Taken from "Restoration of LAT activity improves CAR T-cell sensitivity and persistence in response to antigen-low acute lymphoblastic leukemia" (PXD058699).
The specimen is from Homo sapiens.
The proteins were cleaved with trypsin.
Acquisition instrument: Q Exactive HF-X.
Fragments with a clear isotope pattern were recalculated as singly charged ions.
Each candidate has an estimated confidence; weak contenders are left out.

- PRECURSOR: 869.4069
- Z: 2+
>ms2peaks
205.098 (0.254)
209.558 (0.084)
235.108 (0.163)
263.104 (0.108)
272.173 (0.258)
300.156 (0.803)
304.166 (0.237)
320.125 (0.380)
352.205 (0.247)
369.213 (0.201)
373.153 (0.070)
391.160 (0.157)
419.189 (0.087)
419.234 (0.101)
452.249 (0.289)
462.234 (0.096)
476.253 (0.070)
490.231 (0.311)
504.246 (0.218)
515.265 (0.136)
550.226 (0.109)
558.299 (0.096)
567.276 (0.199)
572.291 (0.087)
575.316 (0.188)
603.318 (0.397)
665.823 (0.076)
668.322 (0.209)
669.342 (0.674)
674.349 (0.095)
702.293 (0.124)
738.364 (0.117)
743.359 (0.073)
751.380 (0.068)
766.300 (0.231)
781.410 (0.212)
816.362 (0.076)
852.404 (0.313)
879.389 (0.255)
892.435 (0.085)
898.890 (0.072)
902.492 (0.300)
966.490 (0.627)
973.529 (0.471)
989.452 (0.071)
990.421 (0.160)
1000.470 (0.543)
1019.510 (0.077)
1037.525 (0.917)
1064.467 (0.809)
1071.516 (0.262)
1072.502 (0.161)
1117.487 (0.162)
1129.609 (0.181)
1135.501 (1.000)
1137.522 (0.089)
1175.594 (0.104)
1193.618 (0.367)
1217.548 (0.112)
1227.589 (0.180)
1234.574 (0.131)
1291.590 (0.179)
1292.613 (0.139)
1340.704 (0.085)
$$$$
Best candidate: LADFGVAGQLTDT[+79.9663]M[+15.9949]AK[+4.0251]
Confidence: 0.99
Elemental formula: C71H113[2H]4N18O28PS
Precursor mass error: -0.1 ppm
Intensity explained: 66%
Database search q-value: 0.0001
Residues the ladder does not order: L1-D3, G8-Q9, T11-D12, M14-K16
Assignments: 205.098 int FG | 235.108 int DF-CO | 263.104 int DF | 300.156 b(3) | 304.166 int FGV | 320.125 int DFG | 369.213 y(3) | 391.160 int ADFG | 452.249 y(4)-H3PO4 | 476.253 a(5) | 504.246 b(5) | 550.226 y(4) | 567.276 y(5)-H3PO4 | 575.316 a(6) | 603.318 b(6) | 668.322 y(6)-H3PO4 | 674.349 b(7) | 766.300 y(6) | 781.410 y(7)-H3PO4 | 879.389 y(7) | 966.490 y(9)-H3PO4 | 990.421 y(8)-NH3 | 1000.470 y(9)-CH4SO | 1037.525 y(10)-H3PO4 | 1064.467 y(9) | 1117.487 y(10)-H2O | 1135.501 y(10) | 1193.618 y(12)-H3PO4 | 1217.548 y(11)-NH3 | 1227.589 y(12)-CH4SO | 1234.574 y(11) | 1291.590 y(12)